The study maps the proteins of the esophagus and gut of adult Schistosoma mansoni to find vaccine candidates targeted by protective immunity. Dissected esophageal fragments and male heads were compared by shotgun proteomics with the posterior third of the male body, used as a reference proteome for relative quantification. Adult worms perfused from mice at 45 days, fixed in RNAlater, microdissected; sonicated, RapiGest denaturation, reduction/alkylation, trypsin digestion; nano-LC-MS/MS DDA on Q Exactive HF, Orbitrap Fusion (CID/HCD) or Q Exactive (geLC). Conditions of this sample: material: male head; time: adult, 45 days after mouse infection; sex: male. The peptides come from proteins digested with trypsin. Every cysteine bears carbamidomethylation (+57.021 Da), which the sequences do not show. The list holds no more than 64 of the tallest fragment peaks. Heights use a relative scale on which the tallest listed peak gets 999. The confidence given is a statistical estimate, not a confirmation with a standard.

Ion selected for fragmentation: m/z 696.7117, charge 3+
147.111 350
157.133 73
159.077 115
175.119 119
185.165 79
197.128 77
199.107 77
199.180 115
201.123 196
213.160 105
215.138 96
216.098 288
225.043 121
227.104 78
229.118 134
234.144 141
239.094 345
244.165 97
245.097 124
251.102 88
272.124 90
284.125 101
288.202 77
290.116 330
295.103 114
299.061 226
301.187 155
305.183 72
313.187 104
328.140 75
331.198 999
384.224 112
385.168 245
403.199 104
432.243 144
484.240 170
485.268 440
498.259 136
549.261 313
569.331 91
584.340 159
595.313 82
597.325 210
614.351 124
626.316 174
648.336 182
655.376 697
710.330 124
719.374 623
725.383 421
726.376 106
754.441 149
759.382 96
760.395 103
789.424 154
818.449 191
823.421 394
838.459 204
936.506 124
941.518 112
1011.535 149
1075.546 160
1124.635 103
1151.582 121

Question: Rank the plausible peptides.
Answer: VPSEAIQLVSQLLDYTPSK (near certain)

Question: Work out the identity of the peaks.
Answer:
mz,ion
147.111,y1
234.144,y2
331.198,y3
432.243,y4
595.313,y5
710.330,y6
823.421,y7
936.506,y8
1151.582,y10
197.128,b2
484.240,b5
597.325,b6
725.383,b7
838.459,b8
313.187,y3-H2O
569.331,a6
498.259,PSEAI internal
626.316,PSEAIQ internal

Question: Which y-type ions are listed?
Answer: y1, y2, y3, y4, y5, y6, y7, y8 and y10.

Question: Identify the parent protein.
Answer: Putative glycogen synthase kinase 3-related (Gsk3) (G4V7H6), residues 280 to 298.

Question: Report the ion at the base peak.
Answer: The signal at m/z 331.198 corresponds to y3, namely the last 3 residues (PSK), charge 1+.

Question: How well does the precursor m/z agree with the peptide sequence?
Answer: A theoretical m/z of 696.7123 puts the error at -0.8 ppm.